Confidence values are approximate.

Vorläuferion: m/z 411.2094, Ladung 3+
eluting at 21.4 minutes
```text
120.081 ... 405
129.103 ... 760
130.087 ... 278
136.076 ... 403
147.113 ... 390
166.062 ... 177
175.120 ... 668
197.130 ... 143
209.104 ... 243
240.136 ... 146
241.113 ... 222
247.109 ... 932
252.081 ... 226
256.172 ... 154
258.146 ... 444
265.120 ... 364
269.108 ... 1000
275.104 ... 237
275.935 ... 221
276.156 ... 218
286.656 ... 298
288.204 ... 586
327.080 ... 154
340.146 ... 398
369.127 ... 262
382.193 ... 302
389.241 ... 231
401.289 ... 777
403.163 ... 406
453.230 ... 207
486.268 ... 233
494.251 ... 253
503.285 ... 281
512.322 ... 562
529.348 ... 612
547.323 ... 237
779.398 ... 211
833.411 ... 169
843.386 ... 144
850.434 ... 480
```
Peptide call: IMHAFENLEK, probability 99%
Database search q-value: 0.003
Measured neutral mass: 1230.606 Da
Order taken from the database: I1-M2, F5-E6
Assignments: 120.081 imm. F; 129.103 y1-H2O; 130.087 y1-NH3; 147.113 y1; 258.146 y2-H2O; 276.156 y2; 340.146 internal MHA; 382.193 b3; 389.241 y3; 453.230 b4; 494.251 y8++; 503.285 y4; 779.398 y6; 833.411 y7-NH3; 843.386 b7; 850.434 y7

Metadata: Species: Homo sapiens. Recorded for this sample: strain: HEK293T; material: cells, anti-FLAG immunoprecipitate (SETD5 gel band); genotype: Flag-SETD5 and OGT overexpression; treatment: Thiamet-G (OGA inhibitor); extract: anti-FLAG immunoprecipitation, in-gel tryptic digest. Digestion enzyme: trypsin. The spectra come from Orbitrap Fusion Lumos, and fragmentation was by HCD.